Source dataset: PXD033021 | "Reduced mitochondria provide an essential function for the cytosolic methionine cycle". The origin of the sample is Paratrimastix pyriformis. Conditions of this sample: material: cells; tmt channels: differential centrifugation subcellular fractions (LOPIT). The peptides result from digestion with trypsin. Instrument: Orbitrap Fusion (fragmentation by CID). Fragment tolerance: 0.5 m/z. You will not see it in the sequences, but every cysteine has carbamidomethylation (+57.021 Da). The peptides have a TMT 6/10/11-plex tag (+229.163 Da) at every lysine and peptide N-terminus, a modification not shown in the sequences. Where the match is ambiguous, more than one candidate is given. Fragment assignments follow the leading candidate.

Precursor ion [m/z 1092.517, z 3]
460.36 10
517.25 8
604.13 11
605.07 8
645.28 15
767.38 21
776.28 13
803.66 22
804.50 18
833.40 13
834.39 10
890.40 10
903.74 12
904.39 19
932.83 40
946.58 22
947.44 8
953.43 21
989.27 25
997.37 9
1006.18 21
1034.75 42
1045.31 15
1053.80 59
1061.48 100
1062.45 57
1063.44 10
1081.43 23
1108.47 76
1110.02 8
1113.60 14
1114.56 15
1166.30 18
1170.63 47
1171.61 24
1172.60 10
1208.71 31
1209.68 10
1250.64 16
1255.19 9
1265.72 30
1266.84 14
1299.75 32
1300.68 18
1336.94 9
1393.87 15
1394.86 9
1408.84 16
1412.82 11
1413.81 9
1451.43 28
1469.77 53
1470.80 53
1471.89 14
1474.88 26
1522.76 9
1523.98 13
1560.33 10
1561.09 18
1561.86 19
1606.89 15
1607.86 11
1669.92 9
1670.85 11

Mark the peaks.
y4 767.38, y5 953.43, y6 1113.60, y7 1170.63, y8 1299.75, y9 1412.82, y10 1469.77, y11 1606.89, y14++ 1006.18, y15++ 1034.75, y16++ 1108.47, y19++ 1250.64, y22++ 1408.84, b2 460.36, b3 517.25, b4 645.28, b6 833.40, b7 946.58, b8 1061.48, b9 1208.71, b10 1265.72, b12 1522.76, b13 1669.92, b15++ 932.83, b16++ 989.27, b17++ 1053.80, b20++ 1255.19, b21++ 1336.94, b22++ 1393.87, b7 13C 947.44, b8 13C 1062.45, y7 13C 1171.61, b9 13C 1209.68, b10 13C 1266.84, y8 13C 1300.68, y9 13C 1413.81, y10 13C 1470.80, y11 13C 1607.86, b13 13C 1670.85

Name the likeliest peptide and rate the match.
VMGQMGIDFGPCFHGLEGCWYNNK
Confidence: 0.99
Also possible: nothing close

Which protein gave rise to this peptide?
Narbonolide/10-deoxymethynolide synthase PikA1 (PAPYR_8948, A0ABQ8U9J5), residues 14735 to 14758.